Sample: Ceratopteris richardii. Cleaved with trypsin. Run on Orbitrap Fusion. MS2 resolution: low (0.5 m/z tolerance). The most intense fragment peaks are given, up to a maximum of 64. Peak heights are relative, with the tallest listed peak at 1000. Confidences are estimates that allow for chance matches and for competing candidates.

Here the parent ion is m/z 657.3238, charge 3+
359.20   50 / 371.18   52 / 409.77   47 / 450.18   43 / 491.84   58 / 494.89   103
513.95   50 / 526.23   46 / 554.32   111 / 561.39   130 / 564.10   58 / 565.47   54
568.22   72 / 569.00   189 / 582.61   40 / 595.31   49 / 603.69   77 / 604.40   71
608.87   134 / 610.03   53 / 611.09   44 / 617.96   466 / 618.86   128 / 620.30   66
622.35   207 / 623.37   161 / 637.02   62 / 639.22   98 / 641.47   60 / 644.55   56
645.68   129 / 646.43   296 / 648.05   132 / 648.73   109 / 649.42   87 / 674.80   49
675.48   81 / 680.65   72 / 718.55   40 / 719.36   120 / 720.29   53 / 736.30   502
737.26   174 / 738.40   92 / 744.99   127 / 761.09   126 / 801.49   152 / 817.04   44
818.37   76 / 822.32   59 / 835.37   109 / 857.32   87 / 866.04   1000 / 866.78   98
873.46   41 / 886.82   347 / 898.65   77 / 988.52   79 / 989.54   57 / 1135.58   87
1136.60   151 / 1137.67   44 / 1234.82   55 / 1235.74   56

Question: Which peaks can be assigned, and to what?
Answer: 450.18: y3+, 491.84: y8++, 494.89: b9++, 568.22: b10++, 608.87: b11-H2O++, 617.96: b11++, 622.35: y5+, 674.80: b12++, 719.36: y6-NH3+, 720.29: y6-NH3+ isotope, 736.30: y6+, 737.26: y6+ isotope, 761.09: b14++, 818.37: y7-NH3+, 835.37: y7+, 873.46: b8+, 898.65: b16++, 988.52: b9+, 989.54: b9+ isotope, 1135.58: b10+

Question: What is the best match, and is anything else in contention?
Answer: LALHGAYFDFVNGDFQR - 99%